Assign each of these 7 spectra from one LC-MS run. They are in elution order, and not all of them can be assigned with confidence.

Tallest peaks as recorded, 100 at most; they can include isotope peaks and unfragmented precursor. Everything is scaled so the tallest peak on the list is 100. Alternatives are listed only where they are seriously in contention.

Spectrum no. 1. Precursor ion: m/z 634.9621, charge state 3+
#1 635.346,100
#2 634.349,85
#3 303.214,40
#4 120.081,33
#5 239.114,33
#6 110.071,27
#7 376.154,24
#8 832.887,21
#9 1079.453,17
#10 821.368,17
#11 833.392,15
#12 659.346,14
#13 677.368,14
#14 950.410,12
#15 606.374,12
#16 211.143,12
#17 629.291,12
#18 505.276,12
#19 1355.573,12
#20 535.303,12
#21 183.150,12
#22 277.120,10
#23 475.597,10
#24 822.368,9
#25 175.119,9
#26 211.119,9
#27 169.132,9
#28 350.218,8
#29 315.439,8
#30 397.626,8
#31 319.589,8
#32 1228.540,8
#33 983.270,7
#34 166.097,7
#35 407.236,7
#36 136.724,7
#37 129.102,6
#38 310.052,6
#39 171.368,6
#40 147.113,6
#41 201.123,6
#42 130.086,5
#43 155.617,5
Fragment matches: no ion series assigned
Top hit: unknown

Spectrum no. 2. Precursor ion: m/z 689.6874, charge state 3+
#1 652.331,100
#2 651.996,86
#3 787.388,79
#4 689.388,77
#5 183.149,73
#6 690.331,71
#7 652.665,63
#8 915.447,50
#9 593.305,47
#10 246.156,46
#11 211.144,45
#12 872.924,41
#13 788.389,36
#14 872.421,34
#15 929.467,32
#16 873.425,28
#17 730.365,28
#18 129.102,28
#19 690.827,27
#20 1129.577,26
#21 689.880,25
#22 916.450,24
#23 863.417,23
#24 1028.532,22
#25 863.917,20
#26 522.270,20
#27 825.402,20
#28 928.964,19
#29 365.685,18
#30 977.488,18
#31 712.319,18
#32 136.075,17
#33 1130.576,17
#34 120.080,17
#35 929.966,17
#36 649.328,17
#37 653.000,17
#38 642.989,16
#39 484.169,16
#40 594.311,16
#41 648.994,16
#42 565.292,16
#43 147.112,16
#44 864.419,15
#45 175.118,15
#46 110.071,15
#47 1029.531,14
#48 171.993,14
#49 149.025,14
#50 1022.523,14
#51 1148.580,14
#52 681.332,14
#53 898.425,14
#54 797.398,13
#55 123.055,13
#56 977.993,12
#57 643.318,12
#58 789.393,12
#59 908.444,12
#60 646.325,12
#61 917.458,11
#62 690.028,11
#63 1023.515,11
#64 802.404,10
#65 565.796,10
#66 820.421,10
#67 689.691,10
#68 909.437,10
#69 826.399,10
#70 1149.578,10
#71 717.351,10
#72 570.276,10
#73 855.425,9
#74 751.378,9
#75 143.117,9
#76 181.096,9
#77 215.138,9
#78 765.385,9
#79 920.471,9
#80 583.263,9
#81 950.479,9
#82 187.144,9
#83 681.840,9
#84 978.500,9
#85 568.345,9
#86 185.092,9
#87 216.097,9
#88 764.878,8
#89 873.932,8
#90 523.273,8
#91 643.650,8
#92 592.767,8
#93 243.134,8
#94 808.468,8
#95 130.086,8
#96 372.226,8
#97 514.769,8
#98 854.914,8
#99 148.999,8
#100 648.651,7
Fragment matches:
y(1)	175.118
y(2)	246.156
y(4)	522.270
y(5)	593.305
y(6)	730.365
y(6)^2	365.685
y(7)	787.388
y(8)	915.447
y(9)	1028.532
y(9)^2	514.769
y(10)	1129.577
y(10)^2	565.292
y(15)^2	872.421
y(16)^2	928.964
y(17)^2	977.488
y(17)^3	651.996
b(2)	211.144
b(7)	825.402
y(8)-NH3	898.425
y(15)-H2O^2	863.417
b(8)-H2O	920.471
b(14)-NH3^2	764.878
a(2)	183.149
precursor^3	689.691
IT-CO internal	187.144
IT internal	215.138
EI internal	243.134
PLS(+27.99)QEE internal	712.319
immonium H	110.071
immonium F	120.080
y(4)+i	523.273
y(10)^2+i	565.796
y(5)+i	594.311
y(17)^3+i	652.331
y(17)^3+2i	652.665
y(17)^3+3i	653.000
precursor^3+i	690.028
b(14)-NH3^2+i	765.385
y(7)+i	788.389
y(7)+2i	789.393
b(7)+i	826.399
y(15)-H2O^2+i	863.917
y(15)-H2O^2+2i	864.419
y(15)^2+i	872.924
y(15)^2+2i	873.425
y(15)^2+3i	873.932
y(8)+i	916.450
y(8)+2i	917.458
y(16)^2+i	929.467
y(16)^2+2i	929.966
y(17)^2+i	977.993
y(17)^2+2i	978.500
y(9)+i	1029.531
y(10)+i	1130.576
Top hit: IPLS(+27.99)QEEITLQGHAFEAR
Conf.: highly likely, 90%
Close rivals: nothing close
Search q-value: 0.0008

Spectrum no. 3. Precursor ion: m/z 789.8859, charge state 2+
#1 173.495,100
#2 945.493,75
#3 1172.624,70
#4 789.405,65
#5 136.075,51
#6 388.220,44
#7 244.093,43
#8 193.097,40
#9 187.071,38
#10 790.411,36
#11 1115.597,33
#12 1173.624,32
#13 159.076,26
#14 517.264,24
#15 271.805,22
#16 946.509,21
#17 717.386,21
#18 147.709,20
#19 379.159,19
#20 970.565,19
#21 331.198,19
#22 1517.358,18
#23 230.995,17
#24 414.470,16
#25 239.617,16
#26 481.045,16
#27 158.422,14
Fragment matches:
y(3)	331.198
y(4)	388.220
y(5)	517.264
y(7)	717.386
y(9)	945.493
y(11)	1115.597
y(12)	1172.624
b(2)	187.071
b(3)	244.093
a(2)	159.076
immonium Y	136.075
y(12)+i	1173.624
Top hit: DAGYGGLS(+27.99)LSIEGPSK
Conf.: highly likely, 85%
Close rivals: nothing close
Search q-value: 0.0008

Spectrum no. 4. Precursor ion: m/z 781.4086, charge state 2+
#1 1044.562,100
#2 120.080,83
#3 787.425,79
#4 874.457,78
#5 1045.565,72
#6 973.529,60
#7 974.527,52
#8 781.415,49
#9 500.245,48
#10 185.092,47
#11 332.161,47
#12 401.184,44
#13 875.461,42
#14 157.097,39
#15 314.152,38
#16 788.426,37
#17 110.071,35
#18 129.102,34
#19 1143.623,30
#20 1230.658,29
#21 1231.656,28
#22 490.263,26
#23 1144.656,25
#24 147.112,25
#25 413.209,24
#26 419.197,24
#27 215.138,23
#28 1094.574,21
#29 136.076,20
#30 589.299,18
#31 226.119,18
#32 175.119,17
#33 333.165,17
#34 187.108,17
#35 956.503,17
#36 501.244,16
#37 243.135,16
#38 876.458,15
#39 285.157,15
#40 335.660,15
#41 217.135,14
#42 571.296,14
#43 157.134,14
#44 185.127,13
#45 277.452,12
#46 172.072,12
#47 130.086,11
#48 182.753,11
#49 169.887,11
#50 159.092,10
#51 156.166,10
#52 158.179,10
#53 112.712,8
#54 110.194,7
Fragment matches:
y(1)	147.112
y(7)	787.425
y(8)	874.457
y(9)	973.529
y(10)	1044.562
y(11)	1143.623
y(12)	1230.658
b(2)	185.092
b(3)	332.161
b(4)	419.197
b(6)	589.299
y(1)-H2O	129.102
y(1)-NH3	130.086
y(9)-NH3	956.503
b(3)-H2O	314.152
b(4)-H2O	401.184
b(5)-H2O	500.245
b(6)-H2O	571.296
a(2)	157.097
precursor^2	781.415
SV internal	187.108
immonium F	120.080
b(3)+i	333.165
b(5)-H2O+i	501.244
y(7)+i	788.426
y(8)+i	875.461
y(8)+2i	876.458
y(9)+i	974.527
y(10)+i	1045.565
y(12)+i	1231.656
Top hit: SPFSVAVSPSLDLS(+27.99)K
Conf.: about even, 45%
Close rivals: SPFSVAVSPS(+27.99)LDLSK, about even, 40%

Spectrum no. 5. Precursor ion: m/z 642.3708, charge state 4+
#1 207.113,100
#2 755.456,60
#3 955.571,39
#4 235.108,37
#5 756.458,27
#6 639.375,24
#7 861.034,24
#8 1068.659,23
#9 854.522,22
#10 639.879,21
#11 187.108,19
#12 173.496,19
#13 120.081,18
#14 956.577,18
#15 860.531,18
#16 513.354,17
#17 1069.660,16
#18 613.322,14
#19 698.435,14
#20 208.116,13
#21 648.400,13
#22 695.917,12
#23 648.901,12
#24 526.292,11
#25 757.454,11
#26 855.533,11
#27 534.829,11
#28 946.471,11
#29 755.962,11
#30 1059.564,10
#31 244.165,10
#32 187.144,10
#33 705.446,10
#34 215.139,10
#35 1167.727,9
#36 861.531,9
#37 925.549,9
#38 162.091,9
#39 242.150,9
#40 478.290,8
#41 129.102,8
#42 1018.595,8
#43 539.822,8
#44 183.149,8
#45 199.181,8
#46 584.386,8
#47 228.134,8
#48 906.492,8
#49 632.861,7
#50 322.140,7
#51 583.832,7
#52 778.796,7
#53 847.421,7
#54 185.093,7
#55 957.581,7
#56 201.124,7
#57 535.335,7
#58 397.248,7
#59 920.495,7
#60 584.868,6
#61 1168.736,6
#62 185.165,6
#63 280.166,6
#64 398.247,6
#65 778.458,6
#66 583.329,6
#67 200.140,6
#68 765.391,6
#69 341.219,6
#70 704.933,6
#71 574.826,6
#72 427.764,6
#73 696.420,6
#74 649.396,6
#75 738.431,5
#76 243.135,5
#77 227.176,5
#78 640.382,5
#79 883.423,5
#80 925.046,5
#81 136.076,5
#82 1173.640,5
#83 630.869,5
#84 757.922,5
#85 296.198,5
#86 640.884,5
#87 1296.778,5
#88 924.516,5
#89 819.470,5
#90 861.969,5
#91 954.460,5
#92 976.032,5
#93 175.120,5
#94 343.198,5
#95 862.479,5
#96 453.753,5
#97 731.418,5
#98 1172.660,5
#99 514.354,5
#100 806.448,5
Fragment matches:
y(2)	244.165
y(4)	513.354
y(5)	584.386
y(6)	698.435
y(7)	755.456
y(8)	854.522
y(8)^2	427.764
y(9)	955.571
y(9)^2	478.290
y(10)	1068.659
y(10)^2	534.829
y(11)	1167.727
y(12)^2	648.400
y(13)^2	704.933
y(16)^2	860.531
y(17)^2	925.046
b(2)	235.108
b(3)	322.140
b(7)	847.421
b(14)^2	806.448
y(1)-H2O	129.102
y(7)-NH3	738.431
y(13)-H2O^2	695.917
a(2)	207.113
SP internal	185.093
LT-CO internal	187.144
QV-CO internal	200.140
TV internal	201.124
LT internal	215.139
QV internal	228.134
IQ internal	242.150
IQV internal	341.219
TIQ internal	343.198
PLK(+58.01) internal	397.248
PLK(+58.01)E internal	526.292
immonium F	120.081
a(2)+i	208.116
y(4)+i	514.354
y(10)^2+i	535.335
y(12)^2+i	648.901
y(12)^2+2i	649.396
y(13)-H2O^2+i	696.420
y(7)+i	756.458
y(8)+i	855.533
y(16)^2+i	861.034
y(16)^2+2i	861.531
y(17)^2+i	925.549
y(9)+i	956.577
y(9)+2i	957.581
y(10)+i	1069.660
y(11)+i	1168.736
Top hit: SFSPLK(+58.01)EPLTIQVLTVGNALRPK
Conf.: more likely than not, 75%
Close rivals: nothing close

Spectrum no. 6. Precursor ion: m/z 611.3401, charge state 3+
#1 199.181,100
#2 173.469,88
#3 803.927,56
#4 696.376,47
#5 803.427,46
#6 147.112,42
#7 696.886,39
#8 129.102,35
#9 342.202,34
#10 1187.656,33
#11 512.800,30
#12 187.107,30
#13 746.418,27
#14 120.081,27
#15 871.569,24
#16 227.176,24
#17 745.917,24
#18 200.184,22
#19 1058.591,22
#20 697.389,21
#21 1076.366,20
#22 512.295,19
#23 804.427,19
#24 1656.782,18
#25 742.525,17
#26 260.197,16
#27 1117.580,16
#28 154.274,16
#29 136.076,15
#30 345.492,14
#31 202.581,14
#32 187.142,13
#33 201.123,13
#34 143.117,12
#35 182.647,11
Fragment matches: no ion series assigned
Top hit: no peptide assigned

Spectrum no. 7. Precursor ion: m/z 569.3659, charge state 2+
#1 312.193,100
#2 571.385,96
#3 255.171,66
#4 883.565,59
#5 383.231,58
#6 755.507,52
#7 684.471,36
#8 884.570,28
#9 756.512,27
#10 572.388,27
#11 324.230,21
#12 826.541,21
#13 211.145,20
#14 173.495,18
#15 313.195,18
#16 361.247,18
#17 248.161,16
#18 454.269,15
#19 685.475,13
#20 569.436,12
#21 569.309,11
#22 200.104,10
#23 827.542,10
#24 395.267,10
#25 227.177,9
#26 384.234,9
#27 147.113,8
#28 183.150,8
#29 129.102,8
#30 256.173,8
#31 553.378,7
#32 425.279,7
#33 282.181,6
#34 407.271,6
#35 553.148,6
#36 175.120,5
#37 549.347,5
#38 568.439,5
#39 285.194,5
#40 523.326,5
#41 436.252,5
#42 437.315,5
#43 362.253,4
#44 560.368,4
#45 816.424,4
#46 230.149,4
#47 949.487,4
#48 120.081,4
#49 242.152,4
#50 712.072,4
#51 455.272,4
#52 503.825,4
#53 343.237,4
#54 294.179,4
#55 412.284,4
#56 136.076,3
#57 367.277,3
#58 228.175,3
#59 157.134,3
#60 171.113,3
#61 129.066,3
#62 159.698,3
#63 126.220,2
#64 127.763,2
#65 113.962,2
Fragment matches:
y(1)	147.113
y(2)	248.161
y(3)	361.247
y(5)	571.385
y(6)	684.471
y(7)	755.507
y(8)	826.541
y(9)	883.565
b(2)	255.171
b(3)	312.193
b(4)	383.231
b(5)	454.269
y(1)-H2O	129.102
y(2)-H2O	230.149
y(3)-H2O	343.237
y(5)-H2O	553.378
b(6)-H2O	549.347
a(2)	227.177
precursor-H2O^2	560.368
GA internal	129.066
LG internal	171.113
LP-CO internal	183.150
GAA internal	200.104
LP internal	211.145
LGA internal	242.152
ALP internal	282.181
LPL internal	324.230
ALPL internal	395.267
PLLT internal	425.279
LPLL internal	437.315
b(2)+i	256.173
b(3)+i	313.195
y(3)+i	362.253
b(4)+i	384.234
b(5)+i	455.272
y(5)+i	572.388
y(6)+i	685.475
y(7)+i	756.512
y(8)+i	827.542
y(9)+i	884.570
Top hit: (+27.99)-LLGAALPLLTK
Conf.: highly likely, 90%
Close rivals: nothing close
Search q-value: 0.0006

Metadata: The sample material stems from Homo sapiens. Sample conditions: material: immortalized podocytes, streptavidin pulldown. Proteolysis was carried out with trypsin. Analysis was carried out on Orbitrap Fusion.